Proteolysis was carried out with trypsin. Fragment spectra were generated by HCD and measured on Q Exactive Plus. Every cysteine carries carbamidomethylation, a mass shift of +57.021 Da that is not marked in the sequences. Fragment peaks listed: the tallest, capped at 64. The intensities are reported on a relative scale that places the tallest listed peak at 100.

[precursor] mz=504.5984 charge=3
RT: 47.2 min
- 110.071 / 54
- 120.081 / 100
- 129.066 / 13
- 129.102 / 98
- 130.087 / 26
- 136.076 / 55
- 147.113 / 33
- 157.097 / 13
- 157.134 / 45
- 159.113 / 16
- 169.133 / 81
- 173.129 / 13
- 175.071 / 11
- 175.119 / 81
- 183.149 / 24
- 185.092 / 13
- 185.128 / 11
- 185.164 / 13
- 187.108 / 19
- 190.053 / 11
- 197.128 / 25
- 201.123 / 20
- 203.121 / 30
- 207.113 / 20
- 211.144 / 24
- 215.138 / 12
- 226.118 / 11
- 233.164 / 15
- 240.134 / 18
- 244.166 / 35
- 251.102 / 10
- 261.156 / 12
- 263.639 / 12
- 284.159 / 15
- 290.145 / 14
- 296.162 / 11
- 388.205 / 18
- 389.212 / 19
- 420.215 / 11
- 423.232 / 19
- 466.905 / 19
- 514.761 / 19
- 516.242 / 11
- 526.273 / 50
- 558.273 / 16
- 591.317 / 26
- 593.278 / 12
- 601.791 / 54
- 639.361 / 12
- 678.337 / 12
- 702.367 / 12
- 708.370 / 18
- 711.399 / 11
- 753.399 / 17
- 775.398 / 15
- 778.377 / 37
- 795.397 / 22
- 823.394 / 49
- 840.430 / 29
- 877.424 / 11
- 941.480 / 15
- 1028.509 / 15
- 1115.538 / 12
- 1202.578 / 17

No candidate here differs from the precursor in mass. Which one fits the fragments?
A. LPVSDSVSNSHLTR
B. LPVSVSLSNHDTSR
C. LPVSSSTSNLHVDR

Answer: C
b and y ions matched in the spectrum: 6 for A, 6 for B and 16 for C.

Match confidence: 99%
Explained peaks: 175.119 is y1+ | 290.145 is y2+ | 389.212 is y3+ | 526.273 is y4+ | 263.639 is y4++ | 639.361 is y5+ | 753.399 is y6+ | 840.430 is y7+ | 941.480 is y8+ | 1028.509 is y9+ | 514.761 is y9++ | 1115.538 is y10+ | 558.273 is y10++ | 1202.578 is y11+ | 601.791 is y11++ | 466.905 is y13+++ | 211.144 is b2+ | 823.394 is y7-NH3+ | 593.278 is y11-NH3++ | 183.149 is a2+ | 284.159 is int. PVS | 110.071 is Imm-H